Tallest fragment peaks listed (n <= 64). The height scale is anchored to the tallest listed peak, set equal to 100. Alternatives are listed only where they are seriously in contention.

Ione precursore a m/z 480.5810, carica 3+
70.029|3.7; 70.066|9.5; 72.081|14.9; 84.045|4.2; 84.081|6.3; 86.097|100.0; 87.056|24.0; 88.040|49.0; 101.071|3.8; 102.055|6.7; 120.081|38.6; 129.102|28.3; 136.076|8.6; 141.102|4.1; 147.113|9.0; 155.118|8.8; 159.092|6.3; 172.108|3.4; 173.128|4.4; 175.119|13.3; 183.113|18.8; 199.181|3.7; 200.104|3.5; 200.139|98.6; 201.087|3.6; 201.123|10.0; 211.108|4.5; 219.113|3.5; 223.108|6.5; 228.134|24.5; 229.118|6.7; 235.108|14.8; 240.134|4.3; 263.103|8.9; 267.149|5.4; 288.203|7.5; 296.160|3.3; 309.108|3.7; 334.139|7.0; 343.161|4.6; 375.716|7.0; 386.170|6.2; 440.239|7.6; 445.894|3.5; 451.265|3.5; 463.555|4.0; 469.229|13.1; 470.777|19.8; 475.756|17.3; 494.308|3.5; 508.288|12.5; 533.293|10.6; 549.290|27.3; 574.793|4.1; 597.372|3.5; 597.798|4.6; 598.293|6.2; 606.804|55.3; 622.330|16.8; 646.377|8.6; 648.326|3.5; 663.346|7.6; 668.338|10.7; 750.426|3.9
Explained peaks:
| m/z | ion |
|---|---|
| 175.119 | y1 +R |
| 288.203 | y2 +I |
| 451.265 | y3 +Y |
| 508.288 | y4 +G |
| 622.330 | y5 +N |
| 750.426 | y6 +K |
| 375.716 | y6++ |
| 440.239 | y7++ +E |
| 475.756 | y8++ +A |
| 549.290 | y9++ +F |
| 606.804 | y10++ +D |
| 663.346 | y11++ +L |
| 228.134 | b2 +NL |
| 343.161 | b3 +D |
| 597.798 | y10-H2O++ |
| 598.293 | y10-NH3++ |
| 211.108 | b2-NH3 |
| 87.056 | a1 |
| 200.139 | a2 |
| 201.087 | int AE |
| 201.123 | int LD-CO |
| 219.113 | int FA |
| 229.118 | int LD |
| 235.108 | int DF-CO |
| 263.103 | int DF |
| 334.139 | int DFA |
| 84.045 | immonium E-H2O |
| 84.081 | immonium K-NH3 |
| 86.097 | immonium L/I |
| 88.040 | immonium D |
| 102.055 | immonium E |
| 120.081 | immonium F |
| 136.076 | immonium Y |
Call: NLDFAEKNGYIR, almost certain
PTMs: none
Formula: C64H98N18O20
Calculated mass: 1438.7205 Da
Precursor error: +0.5 ppm
Intensity explained: 72%
Bonds covered: 11 of 11
From protein: Large subunit ribosomal protein L8 (CNAG_05232, J9VJ71)
Position in protein: 30-41
Species: Cryptococcus neoformans
Measured neutral mass: 1438.721 Da
Residues the ladder does not order: none

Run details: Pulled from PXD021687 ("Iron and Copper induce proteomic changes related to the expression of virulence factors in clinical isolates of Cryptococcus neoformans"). Species of origin: Cryptococcus neoformans VNI. Sample details: strain: clinical isolate 2807 (VNI); material: cytoplasmic protein extract of yeast cells; medium: minimal medium. Enzyme used for proteolysis: trypsin. Instrument for these spectra: Q Exactive HF.